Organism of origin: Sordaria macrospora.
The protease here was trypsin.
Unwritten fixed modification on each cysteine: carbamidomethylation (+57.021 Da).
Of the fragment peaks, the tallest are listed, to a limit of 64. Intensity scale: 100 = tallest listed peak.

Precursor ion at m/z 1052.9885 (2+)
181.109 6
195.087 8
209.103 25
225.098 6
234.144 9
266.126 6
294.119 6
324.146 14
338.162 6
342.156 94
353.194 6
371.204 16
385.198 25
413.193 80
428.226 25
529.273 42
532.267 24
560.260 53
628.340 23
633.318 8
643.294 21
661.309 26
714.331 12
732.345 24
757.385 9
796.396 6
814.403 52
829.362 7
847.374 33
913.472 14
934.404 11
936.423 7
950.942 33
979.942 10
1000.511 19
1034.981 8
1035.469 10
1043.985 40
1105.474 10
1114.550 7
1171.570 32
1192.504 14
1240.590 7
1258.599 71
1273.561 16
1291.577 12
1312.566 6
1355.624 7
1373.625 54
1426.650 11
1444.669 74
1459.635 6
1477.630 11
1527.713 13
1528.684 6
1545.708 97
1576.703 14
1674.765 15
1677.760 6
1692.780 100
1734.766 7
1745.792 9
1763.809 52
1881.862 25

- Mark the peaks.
  181.11,int HA-CO
195.09,int GH
209.10,int HA
225.10,int HS
234.14,y2+
266.13,int GHA
324.15,b3-H2O+
342.16,b3+
353.19,y3-H2O+
371.20,y3+
385.20,a4+
413.19,b4+
428.23,y4+
529.27,y5+
532.27,a5+
560.26,b5+
628.34,y6+
633.32,a6+
643.29,b6-H2O+
661.31,b6+
714.33,b7-H2O+
732.35,b7+
757.39,y7+
796.40,y8-H2O+
814.40,y8+
829.36,b8-H2O+
847.37,b8+
913.47,y9+
934.40,b9+
936.42,b19++
950.94,y19++
979.94,b20++
1000.51,y10+
1043.99,prec-H2O++
1105.47,b11+
1114.55,y11+
1171.57,y12+
1192.50,b12+
1240.59,y13-H2O+
1258.60,y13+
1273.56,b13-H2O+
1291.58,b13+
1355.62,y14-H2O+
1373.63,y14+
1426.65,y15-H2O+
1444.67,y15+
1459.64,b15-H2O+
1477.63,b15+
1527.71,y16-H2O+
1528.68,y16-NH3+
1545.71,y16+
1576.70,b16+
1674.77,y17-H2O+
1677.76,b17+
1692.78,y17+
1734.77,b18+
1745.79,y18-H2O+
1763.81,y18+

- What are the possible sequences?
  FGHAFTADSGNSVGEVTGHSK
Posterior probability: 98%

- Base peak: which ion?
  At m/z 1692.780 the ion is y17+, which denotes the last 17 residues (FTADSGNSVGEVTGHSK), charge 1+.